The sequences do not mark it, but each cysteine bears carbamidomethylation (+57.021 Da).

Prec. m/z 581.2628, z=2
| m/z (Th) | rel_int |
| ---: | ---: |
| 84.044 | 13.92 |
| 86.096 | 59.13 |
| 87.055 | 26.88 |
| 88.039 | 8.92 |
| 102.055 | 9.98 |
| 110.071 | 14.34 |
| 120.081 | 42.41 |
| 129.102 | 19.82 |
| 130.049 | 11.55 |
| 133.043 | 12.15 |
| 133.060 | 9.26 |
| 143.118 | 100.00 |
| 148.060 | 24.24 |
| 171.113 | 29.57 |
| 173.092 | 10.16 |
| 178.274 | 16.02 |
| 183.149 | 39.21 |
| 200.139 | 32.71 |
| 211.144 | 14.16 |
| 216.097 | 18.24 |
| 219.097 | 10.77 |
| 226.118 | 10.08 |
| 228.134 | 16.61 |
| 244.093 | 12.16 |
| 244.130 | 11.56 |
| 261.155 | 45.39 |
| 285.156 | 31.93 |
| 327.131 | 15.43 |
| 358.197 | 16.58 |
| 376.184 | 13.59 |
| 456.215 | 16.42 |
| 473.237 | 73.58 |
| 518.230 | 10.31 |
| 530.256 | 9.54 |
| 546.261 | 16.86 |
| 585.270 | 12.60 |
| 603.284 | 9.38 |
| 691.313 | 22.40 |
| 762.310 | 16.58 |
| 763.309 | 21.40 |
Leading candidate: TNTNVNCPIE
Confidence: very likely, 85%
Lower-ranked matches: -
Modifications: only the fixed ones; Theoretical neutral mass: 1160.5132 Da; Precursor error: -1.8 ppm; Backbone bonds with an ion: 5 of 9; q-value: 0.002; Source protein: Fibronectin (FN1, P02751); Species: Homo sapiens; Precursor neutral mass: 1160.511 Da
Ions assigned: y1 148.06, y3 358.20, y4 518.23, b2 216.10, b5 530.26, y1-H2O 130.05, Imm-E-H2O 84.04, Imm-L/I 86.10, Imm-N 87.06, Imm-E 102.06, Imm-C(cam) 133.04

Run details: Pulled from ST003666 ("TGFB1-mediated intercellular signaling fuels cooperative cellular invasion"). organism=Homo sapiens. Experimental condition: material: conditioned medium; strain: leader subpopulation. Peptides were produced with trypsin as the protease. Data were collected with HCD fragmentation on Thermo Orbitrap Fusion Lumos Tribrid.